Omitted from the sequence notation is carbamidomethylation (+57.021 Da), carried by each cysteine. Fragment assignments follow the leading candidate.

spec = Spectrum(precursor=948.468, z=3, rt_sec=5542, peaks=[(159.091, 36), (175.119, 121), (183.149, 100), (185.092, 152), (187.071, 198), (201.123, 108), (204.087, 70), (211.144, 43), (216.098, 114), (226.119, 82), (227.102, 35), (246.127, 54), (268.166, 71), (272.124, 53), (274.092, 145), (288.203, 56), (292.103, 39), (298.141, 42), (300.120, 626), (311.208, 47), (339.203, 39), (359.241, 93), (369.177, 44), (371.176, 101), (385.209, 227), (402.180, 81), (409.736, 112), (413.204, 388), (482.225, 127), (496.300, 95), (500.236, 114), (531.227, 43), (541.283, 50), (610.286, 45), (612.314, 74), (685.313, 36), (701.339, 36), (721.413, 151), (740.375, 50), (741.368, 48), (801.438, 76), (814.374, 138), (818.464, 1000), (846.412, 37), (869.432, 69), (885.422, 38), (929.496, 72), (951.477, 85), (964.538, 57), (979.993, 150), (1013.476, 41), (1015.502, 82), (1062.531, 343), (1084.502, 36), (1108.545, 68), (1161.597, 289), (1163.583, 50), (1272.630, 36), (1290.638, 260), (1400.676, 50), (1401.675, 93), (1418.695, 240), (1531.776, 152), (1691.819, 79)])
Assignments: 175.119 [y1 +R], 288.203 [y2 +L], 359.241 [y3 +A], 496.300 [y4 +H], 721.413 [y6 +PQ], 818.464 [y7 +P], 409.736 [y7++], 1062.531 [y9 +DE], 1161.597 [y10 +V], 1290.638 [y11 +E], 1418.695 [y12 +Q], 1531.776 [y13 +L], 1691.819 [y14 +C], 846.412 [y14++], 951.477 [y16++ +PL], 979.993 [y17++ +G], 1015.502 [y18++ +A], 1108.545 [y19++ +W], 1272.630 [y22++ +ISQ], 185.092 [b2 +(ac)-AA], 300.120 [b3 +D], 413.204 [b4 +I], 500.236 [b5 +S], 814.374 [b7 +QW], 801.438 [y7-NH3], 929.496 [y8-H2O], 1401.675 [y12-NH3], 701.339 [y12-NH3++], 1163.583 [y20-H2O++], 482.225 [b5-H2O], 610.286 [b6-H2O], 272.124 [a3], 385.209 [a4], 183.149 [internal PL-CO], 187.071 [internal AD], 201.123 [internal IS], 211.144 [internal PL], 216.098 [internal SQ], 226.119 [internal PQ], 227.102 [internal EP], 268.166 [internal GPL], 339.203 [internal AGPL], 371.176 [internal PLC], 402.180 [internal SQW], 531.227 [internal CLQE], 612.314 [internal PLCLQ], 159.091 [imm W]
Top hit: (ac)-AADISQWAGPLCLQEVDEPPQHALR [99%]
PTMs: acetylation on the N-terminus; Bonds covered: 20 of 24; Order not shown by the fragments: A1-A2, P10-L11, D17-E18, P20-Q21

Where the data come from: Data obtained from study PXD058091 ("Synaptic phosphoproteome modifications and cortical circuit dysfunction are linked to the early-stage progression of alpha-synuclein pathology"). Sample source (organism): Mus musculus. The sample: strain: C57; material: sensorimotor cortex homogenate; treatment: monomeric alpha-synuclein (control); time: 3 months post-injection; extract: phosphopeptide enrichment (PolyMAC). The digestion used trypsin. Fragmentation was carried out by HCD, with Orbitrap Fusion Lumos as the instrument.